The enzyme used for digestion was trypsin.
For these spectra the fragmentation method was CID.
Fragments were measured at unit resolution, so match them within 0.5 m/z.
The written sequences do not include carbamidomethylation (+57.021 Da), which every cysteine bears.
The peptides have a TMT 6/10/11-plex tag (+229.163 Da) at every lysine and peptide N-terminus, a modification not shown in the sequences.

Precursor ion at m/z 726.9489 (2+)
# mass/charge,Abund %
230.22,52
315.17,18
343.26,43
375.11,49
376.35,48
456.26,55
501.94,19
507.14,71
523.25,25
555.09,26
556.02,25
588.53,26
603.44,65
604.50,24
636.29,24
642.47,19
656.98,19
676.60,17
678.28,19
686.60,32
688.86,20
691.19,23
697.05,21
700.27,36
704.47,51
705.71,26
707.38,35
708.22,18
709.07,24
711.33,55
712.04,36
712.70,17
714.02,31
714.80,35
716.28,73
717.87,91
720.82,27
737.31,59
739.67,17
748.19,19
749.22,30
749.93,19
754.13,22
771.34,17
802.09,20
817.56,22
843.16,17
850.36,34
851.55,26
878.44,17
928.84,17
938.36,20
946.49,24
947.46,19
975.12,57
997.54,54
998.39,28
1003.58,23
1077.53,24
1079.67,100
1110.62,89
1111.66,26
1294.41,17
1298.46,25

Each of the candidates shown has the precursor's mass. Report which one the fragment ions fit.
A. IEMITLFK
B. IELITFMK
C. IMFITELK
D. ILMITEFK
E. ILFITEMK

E (ILFITEMK). b and y ions matched: 12 for A, 7 for B, 5 for C, 9 for D and 15 for E.

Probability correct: 99%
Fragment assignments: [(507.14, "y2"), (636.29, "y3"), (737.31, "y4"), (850.36, "y5"), (997.54, "y6"), (1110.62, "y7"), (343.26, "b1"), (456.26, "b2"), (603.44, "b3"), (716.28, "b4"), (817.56, "b5"), (946.49, "b6"), (1077.53, "b7"), (315.17, "a1"), (717.87, "p-H2O^2+"), (604.50, "b3 isotope"), (998.39, "y6 isotope"), (1111.66, "y7 isotope")]